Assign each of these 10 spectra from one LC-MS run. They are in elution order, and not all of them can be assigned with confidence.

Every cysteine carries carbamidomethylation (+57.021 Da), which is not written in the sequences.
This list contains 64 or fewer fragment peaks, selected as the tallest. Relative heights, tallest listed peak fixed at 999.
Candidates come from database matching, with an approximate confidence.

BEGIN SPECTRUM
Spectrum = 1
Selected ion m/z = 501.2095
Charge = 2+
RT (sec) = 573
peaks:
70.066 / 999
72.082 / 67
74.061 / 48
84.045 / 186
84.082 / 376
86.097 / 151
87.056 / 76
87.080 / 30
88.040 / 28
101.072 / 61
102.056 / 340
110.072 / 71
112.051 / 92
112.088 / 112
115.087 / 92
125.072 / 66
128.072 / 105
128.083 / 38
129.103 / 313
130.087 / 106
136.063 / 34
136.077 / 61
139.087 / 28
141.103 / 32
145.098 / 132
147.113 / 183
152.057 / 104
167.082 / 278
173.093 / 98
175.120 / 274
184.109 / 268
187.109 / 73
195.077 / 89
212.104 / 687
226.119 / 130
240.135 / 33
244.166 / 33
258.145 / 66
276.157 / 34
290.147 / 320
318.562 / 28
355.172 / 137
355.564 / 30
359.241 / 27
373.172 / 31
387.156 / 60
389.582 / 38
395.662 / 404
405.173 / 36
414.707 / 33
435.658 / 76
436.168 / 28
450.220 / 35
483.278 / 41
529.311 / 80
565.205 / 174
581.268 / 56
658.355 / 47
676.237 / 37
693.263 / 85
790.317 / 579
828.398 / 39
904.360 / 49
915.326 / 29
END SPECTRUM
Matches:
  PNPQCDDR (99%)
Molecular formula: C38H60N14O16S | Cleavages seen: 7 of 7 | Source protein: Ubiquitin-like modifier-activating enzyme 5 (UBA5, Q9GZZ9) | Organism: Homo sapiens
Labelled peaks: 70.066: P immonium, 84.045: Q-NH3 immonium, 87.056: N immonium, 88.040: D immonium, 101.072: Q immonium, 112.088: R-NH3 immonium, 175.120: y1, 184.109: a2, 195.077: b2-NH3, 212.104: b2, 226.119: int PQ, 290.147: y2, 395.662: y6++, 405.173: y3, 565.205: y4, 676.237: y5-NH3, 693.263: y5, 790.317: y6, 904.360: y7

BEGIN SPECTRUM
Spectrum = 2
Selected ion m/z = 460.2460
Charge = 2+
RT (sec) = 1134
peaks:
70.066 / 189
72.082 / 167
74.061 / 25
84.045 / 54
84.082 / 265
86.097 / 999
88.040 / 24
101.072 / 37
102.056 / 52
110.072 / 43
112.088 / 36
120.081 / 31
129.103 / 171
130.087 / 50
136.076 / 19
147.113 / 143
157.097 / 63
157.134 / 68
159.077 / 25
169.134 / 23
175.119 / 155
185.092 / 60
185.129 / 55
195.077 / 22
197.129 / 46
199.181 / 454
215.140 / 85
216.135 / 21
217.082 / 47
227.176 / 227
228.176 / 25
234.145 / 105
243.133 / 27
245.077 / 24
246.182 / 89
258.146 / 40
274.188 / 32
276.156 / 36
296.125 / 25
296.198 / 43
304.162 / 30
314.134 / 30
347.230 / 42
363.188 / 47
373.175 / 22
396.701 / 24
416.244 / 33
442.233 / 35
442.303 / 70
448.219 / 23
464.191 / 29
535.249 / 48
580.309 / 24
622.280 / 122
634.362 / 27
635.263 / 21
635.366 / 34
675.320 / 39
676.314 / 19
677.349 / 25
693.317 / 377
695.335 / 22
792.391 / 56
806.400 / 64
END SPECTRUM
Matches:
  ILASSGTDR (99%)
Molecular formula: C37H66N12O15 | Cleavages seen: 6 of 8
Labelled peaks: 74.061: T immonium, 86.097: L/I immonium, 88.040: D immonium, 112.088: R-NH3 immonium, 157.134: int LA-CO, 159.077: int AS, 175.119: y1, 185.129: int LA, 199.181: a2, 217.082: int TD, 227.176: b2, 448.219: y4, 535.249: y5, 622.280: y6, 693.317: y7, 806.400: y8

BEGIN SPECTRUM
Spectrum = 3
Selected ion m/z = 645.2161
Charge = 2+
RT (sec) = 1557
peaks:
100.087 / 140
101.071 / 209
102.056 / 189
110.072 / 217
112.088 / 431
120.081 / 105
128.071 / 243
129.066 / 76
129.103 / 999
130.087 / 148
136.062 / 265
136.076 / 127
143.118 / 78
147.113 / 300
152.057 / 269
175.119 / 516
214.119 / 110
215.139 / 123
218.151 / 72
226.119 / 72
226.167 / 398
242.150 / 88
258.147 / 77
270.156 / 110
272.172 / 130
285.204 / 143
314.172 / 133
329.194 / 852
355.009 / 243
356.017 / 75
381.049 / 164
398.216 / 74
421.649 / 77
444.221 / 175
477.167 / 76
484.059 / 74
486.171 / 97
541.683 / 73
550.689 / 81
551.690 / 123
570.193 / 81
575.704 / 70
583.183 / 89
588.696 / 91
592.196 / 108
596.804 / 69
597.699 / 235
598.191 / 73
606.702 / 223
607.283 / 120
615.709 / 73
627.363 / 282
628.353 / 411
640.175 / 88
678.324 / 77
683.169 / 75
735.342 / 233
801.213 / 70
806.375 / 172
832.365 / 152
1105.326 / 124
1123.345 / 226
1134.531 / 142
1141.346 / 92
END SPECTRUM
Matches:
  DGEEAGAYDGPR, carrying an iron(III) ion in place of three protons (+52.911 Da) at an undetermined site (90%)
Source protein: Protein disulfide-isomerase A3 (PDIA3, P30101) | Organism: Homo sapiens
Labelled peaks: 102.056: E immonium, 112.088: R-NH3 immonium, 136.076: Y immonium, 175.119: y1, 272.172: y2, 329.194: y3, 355.009: b3, 444.221: y4, 484.059: b4, 607.283: y5, 678.324: y6, 735.342: y7, 806.375: y8

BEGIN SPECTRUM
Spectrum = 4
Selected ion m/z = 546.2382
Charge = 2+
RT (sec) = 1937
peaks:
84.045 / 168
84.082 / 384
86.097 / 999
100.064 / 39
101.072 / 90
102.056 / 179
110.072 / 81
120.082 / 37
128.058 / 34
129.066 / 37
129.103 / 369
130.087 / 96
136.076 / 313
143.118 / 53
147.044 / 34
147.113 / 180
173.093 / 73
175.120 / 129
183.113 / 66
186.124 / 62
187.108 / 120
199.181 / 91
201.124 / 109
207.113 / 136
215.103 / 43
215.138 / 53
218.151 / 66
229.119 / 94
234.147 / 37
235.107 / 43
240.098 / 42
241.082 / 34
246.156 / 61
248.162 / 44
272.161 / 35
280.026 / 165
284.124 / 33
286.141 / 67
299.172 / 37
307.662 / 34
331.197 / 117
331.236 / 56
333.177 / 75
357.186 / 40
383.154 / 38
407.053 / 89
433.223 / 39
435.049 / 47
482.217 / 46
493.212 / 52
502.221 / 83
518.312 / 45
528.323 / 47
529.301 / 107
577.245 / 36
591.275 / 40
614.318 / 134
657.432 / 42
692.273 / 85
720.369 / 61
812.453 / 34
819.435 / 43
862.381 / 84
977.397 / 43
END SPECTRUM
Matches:
  DHENIVIAK and an iron(III) ion in place of three protons (+52.911 Da), position not fixed by the fragments (40%)
  something else (60%)
Labelled peaks: 84.082: K-NH3 immonium, 86.097: L/I immonium, 110.072: H immonium, 129.103: y1-H2O, 130.087: y1-NH3, 147.113: y1, 201.124: y2-NH3, 218.151: y2, 331.236: y3, 407.053: a3, 435.049: b3, 657.432: y6

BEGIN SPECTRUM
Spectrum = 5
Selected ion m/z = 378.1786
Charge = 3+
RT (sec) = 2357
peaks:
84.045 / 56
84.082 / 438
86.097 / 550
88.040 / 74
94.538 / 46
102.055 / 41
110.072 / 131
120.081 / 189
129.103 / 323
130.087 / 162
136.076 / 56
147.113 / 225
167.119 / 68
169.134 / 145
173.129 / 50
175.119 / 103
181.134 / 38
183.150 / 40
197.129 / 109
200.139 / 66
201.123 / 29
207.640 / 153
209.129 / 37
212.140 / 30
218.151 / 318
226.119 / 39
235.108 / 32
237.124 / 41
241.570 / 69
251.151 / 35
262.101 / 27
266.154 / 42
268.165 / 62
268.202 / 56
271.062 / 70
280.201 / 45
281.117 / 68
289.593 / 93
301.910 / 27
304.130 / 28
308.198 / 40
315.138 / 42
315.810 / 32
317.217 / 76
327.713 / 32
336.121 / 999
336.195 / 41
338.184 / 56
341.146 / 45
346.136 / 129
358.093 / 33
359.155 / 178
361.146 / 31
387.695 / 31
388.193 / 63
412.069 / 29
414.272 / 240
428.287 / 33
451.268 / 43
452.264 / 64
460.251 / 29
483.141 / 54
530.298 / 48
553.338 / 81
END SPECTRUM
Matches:
  DKDPPIPVAK with an iron(III) ion in place of three protons (+52.911 Da); the site is not settled (90%)
Source protein: Protein disulfide-isomerase A4 (PDIA4, P13667) | Organism: Homo sapiens
Labelled peaks: 84.082: K-NH3 immonium, 86.097: L/I immonium, 88.040: D immonium, 129.103: y1-H2O, 130.087: y1-NH3, 147.113: y1, 200.139: y2-H2O, 201.123: y2-NH3, 207.640: y4++, 218.151: y2, 268.165: int PVA, 308.198: int PPI, 317.217: y3, 412.069: b3, 414.272: y4

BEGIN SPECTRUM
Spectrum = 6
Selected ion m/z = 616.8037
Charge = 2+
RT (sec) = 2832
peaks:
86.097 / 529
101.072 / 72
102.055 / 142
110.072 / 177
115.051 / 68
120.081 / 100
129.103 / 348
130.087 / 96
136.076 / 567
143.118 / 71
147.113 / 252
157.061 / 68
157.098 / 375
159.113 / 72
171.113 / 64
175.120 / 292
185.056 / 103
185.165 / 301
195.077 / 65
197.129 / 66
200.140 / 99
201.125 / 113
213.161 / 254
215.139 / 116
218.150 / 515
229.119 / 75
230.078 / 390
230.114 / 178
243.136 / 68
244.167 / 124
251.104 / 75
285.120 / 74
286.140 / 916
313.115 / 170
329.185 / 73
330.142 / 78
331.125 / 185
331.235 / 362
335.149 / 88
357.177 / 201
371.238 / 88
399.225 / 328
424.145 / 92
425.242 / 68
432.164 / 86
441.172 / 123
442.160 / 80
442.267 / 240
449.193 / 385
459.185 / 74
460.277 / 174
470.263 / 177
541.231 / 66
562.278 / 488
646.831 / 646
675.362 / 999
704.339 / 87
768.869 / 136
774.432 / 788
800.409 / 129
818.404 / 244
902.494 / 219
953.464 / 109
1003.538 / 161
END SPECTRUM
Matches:
  NN(deam)TQVLINCR (70%)
  N(deam)NTQVLINCR (30%)
Positional isomers that this scan does not fully resolve.
Source protein: Small nuclear ribonucleoprotein Sm D2 (SNRPD2, P62316) | Organism: Homo sapiens
Labelled peaks under the best match: 86.097: L/I immonium, 101.072: Q immonium, 175.120: y1, 230.078: b2, 313.115: b3-H2O, 329.185: int TQV, 331.125: b3, 335.149: y2, 432.164: y3-NH3, 441.172: b4-H2O, 442.160: b4-NH3, 442.267: int TQVL, 449.193: y3, 459.185: b4, 541.231: b5-NH3, 562.278: y4, 675.362: y5, 774.432: y6, 902.494: y7, 1003.538: y8

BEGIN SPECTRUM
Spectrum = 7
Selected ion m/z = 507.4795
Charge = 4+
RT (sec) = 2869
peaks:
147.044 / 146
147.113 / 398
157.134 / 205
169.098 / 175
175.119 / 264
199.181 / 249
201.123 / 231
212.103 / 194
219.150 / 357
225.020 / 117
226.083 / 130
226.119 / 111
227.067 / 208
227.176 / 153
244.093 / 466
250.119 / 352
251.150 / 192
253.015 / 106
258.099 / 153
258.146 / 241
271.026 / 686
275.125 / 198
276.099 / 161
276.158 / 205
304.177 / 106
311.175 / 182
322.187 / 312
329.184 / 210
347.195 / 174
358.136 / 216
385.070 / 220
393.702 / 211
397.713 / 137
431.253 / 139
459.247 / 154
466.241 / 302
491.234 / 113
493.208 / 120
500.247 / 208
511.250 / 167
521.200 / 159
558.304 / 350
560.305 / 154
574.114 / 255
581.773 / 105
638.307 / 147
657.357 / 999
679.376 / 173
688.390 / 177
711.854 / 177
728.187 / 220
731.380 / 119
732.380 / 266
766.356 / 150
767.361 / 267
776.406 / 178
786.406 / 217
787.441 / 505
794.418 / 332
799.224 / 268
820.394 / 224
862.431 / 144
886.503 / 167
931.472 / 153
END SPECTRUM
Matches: unknown

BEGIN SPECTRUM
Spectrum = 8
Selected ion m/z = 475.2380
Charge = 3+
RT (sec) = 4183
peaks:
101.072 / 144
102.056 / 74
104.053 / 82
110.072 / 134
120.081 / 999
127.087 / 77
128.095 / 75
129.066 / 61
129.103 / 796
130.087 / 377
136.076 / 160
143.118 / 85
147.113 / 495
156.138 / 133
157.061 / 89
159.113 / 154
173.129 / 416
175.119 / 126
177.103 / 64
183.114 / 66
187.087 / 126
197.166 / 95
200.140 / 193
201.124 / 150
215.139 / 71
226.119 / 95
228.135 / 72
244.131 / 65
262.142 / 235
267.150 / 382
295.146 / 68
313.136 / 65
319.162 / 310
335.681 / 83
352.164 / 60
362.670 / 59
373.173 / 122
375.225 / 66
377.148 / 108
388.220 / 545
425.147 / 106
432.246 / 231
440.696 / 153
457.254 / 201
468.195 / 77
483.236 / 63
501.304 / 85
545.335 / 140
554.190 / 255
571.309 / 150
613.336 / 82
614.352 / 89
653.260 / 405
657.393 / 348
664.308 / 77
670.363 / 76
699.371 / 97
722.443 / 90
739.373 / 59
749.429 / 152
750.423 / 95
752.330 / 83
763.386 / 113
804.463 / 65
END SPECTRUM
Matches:
  KLEEVVQILGDK, carrying an iron(III) ion in place of three protons (+52.911 Da) at an undetermined site (40%)
  something else (60%)
Labelled peaks: 101.072: Q immonium, 102.056: E immonium, 129.103: y1-H2O, 130.087: y1-NH3, 147.113: y1, 244.131: y2-H2O, 262.142: y2, 319.162: y3, 432.246: y4, 545.335: y5

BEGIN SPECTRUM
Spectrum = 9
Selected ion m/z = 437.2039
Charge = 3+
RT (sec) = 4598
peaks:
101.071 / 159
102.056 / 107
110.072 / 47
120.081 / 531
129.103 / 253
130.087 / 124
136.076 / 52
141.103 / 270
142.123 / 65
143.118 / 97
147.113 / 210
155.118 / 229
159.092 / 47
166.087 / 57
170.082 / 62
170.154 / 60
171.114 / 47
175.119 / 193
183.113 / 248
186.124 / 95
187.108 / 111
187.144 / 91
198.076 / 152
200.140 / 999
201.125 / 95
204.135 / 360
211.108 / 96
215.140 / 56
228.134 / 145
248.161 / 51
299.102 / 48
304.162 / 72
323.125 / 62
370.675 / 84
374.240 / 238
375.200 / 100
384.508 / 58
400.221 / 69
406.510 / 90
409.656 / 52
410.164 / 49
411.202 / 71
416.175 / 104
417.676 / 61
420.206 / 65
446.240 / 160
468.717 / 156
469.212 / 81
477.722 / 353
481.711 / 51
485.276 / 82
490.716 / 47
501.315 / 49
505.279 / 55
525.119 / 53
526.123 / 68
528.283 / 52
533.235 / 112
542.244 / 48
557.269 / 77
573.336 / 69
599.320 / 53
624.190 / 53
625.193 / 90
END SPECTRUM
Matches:
  NIEDVIAQGIGK plus an iron(III) ion in place of three protons (+52.911 Da), site not determined (90%)
Source protein: Large ribosomal subunit protein P2 (RPLP2, P05387) | Organism: Homo sapiens
Labelled peaks: 101.071: Q immonium, 102.056: E immonium, 129.103: y1-H2O, 130.087: y1-NH3, 147.113: y1, 186.124: y2-H2O, 187.108: y2-NH3, 200.140: a2, 204.135: y2, 211.108: b2-NH3, 228.134: b2, 374.240: y4, 485.276: y5-NH3, 525.119: b4, 533.235: y10-NH3++, 573.336: y6, 624.190: b5

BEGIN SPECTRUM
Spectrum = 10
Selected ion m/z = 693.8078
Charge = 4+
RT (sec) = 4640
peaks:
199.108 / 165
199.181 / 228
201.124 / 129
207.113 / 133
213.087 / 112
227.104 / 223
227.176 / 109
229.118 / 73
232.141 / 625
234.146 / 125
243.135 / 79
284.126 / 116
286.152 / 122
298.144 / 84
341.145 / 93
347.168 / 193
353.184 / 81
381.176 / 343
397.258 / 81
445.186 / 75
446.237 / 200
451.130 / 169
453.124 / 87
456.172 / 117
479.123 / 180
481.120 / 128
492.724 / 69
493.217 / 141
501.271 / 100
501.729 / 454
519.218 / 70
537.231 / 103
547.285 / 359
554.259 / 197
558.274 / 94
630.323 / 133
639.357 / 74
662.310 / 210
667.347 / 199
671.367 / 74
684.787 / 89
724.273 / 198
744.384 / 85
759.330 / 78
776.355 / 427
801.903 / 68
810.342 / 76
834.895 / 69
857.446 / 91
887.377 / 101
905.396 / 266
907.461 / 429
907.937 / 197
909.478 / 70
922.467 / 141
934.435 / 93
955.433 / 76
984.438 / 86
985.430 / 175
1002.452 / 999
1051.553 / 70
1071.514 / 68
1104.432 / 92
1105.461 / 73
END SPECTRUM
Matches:
  LLDSLEPPGEPGPSTNIPENDTVDGR and an iron(III) ion in place of three protons (+52.911 Da), position not fixed by the fragments (40%)
  something else (60%)
Labelled peaks: 199.108: int EP-CO, 199.181: a2, 201.124: int SL, 227.104: int EP, 227.176: b2, 229.118: int LD, 232.141: y2, 284.126: int PGE, 341.145: int PEN, 347.168: y3, 381.176: int PPGE, 446.237: y4, 456.172: int PEND, 492.724: y9-H2O++, 493.217: y9-NH3++, 501.729: y9++, 547.285: y5, 554.259: int PGPSTN, 558.274: y10++, 662.310: y6, 724.273: b6, 759.330: y7-NH3, 776.355: y7, 834.895: y16++, 905.396: y8, 984.438: y9-H2O, 985.430: y9-NH3, 1002.452: y9

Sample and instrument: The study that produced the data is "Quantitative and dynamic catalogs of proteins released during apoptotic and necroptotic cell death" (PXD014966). The sample was taken from Homo sapiens. Recorded for this sample: time: 7 h; method: label-free. Enzyme used for proteolysis: trypsin. The peptide ions were fragmented by HCD.